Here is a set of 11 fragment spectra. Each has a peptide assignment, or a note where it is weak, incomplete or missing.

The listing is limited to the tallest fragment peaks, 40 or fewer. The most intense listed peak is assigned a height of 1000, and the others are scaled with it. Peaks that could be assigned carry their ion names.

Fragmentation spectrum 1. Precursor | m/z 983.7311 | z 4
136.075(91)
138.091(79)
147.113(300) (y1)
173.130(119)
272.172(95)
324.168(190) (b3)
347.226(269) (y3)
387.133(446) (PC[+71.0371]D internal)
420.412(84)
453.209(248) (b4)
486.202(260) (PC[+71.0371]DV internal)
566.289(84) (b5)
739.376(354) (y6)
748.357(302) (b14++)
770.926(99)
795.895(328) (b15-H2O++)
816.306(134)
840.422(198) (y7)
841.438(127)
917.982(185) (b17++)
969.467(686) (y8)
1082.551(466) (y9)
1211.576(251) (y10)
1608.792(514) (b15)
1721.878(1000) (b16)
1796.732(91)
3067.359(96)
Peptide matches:
#1 SVHELAGTLDRNDSIILPC[+71.0371]DVTNDAEIETC[+71.0371]FASIK | 90%

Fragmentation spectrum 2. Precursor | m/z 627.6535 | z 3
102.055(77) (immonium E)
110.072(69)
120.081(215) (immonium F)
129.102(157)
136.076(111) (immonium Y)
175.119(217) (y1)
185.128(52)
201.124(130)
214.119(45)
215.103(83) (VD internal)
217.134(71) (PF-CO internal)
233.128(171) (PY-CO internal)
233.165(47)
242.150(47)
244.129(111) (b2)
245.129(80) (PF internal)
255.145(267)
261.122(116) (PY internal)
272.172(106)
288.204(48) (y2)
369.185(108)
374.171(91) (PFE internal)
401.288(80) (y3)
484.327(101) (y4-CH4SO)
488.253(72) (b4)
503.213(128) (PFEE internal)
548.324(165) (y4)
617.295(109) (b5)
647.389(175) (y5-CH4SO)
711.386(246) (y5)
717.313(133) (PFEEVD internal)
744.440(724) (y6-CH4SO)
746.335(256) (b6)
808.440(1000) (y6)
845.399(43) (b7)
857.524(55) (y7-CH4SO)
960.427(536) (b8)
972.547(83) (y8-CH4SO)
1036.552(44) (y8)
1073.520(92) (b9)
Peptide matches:
#1 KDPFEEVDLPYM[+15.9949]LLR | 99%

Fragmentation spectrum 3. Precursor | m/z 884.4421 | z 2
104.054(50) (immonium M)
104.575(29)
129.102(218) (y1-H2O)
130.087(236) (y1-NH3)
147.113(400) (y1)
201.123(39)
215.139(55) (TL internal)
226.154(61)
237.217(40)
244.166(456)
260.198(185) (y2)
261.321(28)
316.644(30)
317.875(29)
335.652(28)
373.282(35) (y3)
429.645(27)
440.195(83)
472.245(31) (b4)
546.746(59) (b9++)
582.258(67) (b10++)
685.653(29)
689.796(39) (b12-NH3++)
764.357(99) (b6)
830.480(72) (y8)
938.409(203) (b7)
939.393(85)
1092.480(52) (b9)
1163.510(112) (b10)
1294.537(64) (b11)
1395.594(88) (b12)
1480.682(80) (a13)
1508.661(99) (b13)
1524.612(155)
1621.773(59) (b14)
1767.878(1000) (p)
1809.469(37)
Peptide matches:
#1 SREVYEC[+71.0371]PGAMTLIK | 90%

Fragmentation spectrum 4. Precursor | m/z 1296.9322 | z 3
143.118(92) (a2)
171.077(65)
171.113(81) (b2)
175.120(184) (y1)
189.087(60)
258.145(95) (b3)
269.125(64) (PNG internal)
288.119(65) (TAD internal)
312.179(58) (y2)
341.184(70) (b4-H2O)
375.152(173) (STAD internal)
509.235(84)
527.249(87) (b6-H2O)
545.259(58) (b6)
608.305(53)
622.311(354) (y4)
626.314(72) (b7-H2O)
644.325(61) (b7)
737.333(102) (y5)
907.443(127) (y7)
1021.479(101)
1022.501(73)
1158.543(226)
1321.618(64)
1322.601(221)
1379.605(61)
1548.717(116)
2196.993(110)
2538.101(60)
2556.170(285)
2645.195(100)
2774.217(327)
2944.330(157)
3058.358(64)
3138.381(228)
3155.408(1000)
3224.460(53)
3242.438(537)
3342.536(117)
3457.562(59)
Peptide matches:
#1 GLSTADVSPNGIM[+15.9949]SPFDESMTSLNLYHTGIDFYHR | 55%
#2 GLSTADVSPNGIMSPFDESM[+15.9949]TSLNLYHTGIDFYHR | 35%
The peaks do not settle the modification site.

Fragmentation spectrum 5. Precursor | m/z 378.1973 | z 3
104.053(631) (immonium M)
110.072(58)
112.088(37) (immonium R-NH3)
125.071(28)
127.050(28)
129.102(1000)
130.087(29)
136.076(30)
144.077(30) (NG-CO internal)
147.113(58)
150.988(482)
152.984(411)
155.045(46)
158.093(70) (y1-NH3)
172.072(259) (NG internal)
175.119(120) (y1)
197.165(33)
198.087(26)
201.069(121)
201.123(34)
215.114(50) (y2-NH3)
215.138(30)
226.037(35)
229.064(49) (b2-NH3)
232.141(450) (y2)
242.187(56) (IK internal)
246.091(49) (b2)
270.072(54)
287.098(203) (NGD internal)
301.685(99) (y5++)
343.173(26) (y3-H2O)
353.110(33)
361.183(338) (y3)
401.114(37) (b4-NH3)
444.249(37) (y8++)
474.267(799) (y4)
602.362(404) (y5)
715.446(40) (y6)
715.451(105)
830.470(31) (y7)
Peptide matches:
#1 MNGDIKIEGR | 99%

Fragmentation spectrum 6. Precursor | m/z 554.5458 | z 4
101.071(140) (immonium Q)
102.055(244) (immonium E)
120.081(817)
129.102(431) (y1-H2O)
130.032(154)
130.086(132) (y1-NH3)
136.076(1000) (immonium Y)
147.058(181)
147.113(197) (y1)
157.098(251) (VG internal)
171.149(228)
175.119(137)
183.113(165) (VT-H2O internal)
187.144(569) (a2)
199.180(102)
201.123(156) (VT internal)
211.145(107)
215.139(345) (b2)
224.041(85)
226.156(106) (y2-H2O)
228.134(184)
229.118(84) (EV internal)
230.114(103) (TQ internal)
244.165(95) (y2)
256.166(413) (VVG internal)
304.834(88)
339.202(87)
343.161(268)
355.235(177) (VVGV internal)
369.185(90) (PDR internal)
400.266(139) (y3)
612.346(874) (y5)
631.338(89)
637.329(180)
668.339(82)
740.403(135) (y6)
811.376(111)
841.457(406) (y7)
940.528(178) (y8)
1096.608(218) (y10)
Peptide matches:
#1 TLIEDGYEVVGVVTQPDRPK | 90%

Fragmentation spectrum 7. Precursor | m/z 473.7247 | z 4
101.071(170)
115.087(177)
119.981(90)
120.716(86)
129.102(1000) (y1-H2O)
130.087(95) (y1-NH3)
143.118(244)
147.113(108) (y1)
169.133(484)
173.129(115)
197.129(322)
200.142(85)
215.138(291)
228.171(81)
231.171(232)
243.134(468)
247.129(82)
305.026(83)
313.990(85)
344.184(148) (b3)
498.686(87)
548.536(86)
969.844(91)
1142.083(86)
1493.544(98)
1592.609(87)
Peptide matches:
#1 ETIYGDSPYDMAALFAK | 60%

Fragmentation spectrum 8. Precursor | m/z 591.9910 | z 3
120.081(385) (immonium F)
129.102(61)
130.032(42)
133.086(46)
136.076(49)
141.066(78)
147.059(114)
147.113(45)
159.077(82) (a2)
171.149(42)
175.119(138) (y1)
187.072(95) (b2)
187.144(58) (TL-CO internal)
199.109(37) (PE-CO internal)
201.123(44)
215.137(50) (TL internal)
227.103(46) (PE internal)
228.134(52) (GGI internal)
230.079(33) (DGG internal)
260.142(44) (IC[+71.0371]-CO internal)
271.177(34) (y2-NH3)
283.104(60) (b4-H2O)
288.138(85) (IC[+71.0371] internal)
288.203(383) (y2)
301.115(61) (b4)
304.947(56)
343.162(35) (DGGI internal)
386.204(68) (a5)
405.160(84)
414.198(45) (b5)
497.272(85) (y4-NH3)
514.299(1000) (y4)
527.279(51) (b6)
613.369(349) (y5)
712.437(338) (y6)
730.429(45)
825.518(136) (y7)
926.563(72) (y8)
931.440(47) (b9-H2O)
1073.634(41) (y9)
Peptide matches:
#1 ADGGIIC[+71.0371]FTLVVPEIR | 90%

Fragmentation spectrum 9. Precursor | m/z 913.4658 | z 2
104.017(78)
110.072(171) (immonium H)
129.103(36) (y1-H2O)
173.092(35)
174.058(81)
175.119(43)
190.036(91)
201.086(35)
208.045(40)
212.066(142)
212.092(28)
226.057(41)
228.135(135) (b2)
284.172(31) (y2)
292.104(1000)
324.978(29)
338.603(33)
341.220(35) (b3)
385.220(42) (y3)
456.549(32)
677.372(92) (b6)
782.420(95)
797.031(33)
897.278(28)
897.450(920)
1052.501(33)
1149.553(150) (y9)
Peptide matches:
#1 LNLQAHPYDFIETHK | 90%

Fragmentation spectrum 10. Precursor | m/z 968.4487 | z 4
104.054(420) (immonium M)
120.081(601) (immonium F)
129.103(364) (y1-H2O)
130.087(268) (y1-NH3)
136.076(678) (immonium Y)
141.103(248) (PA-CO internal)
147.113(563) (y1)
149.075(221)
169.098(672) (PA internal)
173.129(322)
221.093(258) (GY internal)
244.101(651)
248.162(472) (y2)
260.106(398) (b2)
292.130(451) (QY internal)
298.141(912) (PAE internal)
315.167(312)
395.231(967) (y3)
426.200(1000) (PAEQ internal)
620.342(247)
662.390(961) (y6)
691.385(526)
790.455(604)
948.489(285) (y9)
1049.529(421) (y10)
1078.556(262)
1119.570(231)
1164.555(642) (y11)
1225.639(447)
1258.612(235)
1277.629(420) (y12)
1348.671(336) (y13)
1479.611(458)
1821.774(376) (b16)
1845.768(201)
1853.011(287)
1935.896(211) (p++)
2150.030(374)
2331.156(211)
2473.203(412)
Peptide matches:
#1 MQGYDVLHPM[+15.9949]GWDAFGLPAEQYALDTGNDPAVFTK | 85%

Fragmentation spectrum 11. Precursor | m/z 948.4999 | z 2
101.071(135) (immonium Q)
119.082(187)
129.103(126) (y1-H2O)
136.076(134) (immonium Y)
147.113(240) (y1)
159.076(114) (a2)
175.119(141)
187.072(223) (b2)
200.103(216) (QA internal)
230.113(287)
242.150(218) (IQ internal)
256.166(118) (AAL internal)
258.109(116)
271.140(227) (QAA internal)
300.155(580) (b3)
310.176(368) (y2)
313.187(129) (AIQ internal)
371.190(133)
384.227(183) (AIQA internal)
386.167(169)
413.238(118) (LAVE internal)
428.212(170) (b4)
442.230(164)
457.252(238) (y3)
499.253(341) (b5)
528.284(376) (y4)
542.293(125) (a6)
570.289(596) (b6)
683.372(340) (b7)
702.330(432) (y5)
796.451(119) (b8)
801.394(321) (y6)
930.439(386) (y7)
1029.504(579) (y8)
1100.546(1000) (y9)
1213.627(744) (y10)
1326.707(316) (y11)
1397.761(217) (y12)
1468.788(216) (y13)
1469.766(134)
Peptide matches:
#1 DAIQAALLAVEVC[+71.0371]AFYK | 90%

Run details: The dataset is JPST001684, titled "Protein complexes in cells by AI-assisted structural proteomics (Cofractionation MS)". Sample organism: Bacillus subtilis subsp. subtilis str. 168. B. subtilis 168 cells crosslinked in cell with DSSO or untreated, lysed, native size-exclusion co-fractionation, trypsin digestion, C18 cleanup; label-free LC-MS/MS on Q Exactive HF with Ultimate 3000, 90 min gradient; MaxQuant peak lists. Proteins were proteolysed with trypsin.